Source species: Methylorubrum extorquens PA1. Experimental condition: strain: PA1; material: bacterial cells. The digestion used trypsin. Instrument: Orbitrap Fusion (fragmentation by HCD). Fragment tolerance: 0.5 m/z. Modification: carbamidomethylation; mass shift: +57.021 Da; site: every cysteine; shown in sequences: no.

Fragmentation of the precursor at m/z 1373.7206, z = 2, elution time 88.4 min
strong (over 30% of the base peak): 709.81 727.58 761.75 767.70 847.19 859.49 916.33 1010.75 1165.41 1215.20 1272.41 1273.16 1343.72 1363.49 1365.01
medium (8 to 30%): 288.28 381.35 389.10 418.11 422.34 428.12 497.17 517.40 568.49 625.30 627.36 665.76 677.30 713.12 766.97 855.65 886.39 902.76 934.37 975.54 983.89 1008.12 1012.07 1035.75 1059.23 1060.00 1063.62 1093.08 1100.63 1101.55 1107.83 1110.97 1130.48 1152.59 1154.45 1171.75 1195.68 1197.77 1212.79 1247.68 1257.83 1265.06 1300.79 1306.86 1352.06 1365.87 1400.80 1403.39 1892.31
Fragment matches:
ion	m/z
y4	418.11
y5 +V	517.40
y7 +PL	727.58
y9 +GA	855.65
b3 +(-17.03)-QLR	381.35
b10	1171.75
b19++	1010.75
b20++ +P	1059.23
b22++ +LV	1165.41
b24++ +VD	1272.41
b25++ +G	1300.79
b10-NH3	1154.45
precursor-H2O++	1365.01
Leading candidate: (-17.03)-QLRPAWTFSTGLLNGHEGAPLVVDGK
Reliability: fairly high, 90%
Runners-up: none in contention
Chemical formula: C125H192N34O36
Precursor error: +1.0 ppm
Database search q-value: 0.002
Order not fixed by the main ion series: Q1-R3, P4-T10, G11-E17, G18-A19, V23-D24